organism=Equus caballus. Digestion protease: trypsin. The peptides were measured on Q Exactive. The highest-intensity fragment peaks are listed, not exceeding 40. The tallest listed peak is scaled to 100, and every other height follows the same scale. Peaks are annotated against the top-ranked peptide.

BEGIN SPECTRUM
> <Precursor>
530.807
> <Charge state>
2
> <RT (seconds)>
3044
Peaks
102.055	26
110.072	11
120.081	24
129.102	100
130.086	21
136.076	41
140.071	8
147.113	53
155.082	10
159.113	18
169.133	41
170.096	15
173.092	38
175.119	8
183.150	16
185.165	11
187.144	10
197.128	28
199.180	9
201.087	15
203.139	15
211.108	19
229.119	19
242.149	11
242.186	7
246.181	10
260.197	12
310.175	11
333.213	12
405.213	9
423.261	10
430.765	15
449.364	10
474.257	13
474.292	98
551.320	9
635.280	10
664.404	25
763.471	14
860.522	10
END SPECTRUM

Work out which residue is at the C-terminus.
Lysine, i.e. K.

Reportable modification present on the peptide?
No, none.

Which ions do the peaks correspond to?
  147.11 y1
  260.20 y2
  423.26 y3
  551.32 y4
  664.40 y5
  763.47 y6
  860.52 y7
  430.77 y7^2+
  201.09 b2
  129.10 y1-H2O
  130.09 y1-NH3
  242.19 y2-H2O
  173.09 a2
  405.21 internal-IQY
  102.06 Imm-E
  136.08 Imm-Y

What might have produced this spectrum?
{"AEPVIQYLK": "99%"}

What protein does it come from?
Afamin (AFM, F7B3I5), residues 206 to 214.

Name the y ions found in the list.
y1, y2, y3, y4, y5, y6 and y7.

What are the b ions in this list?
b2.

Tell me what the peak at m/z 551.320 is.
m/z 551.320 is due to y4, that is, the last 4 residues (QYLK), charge 1+.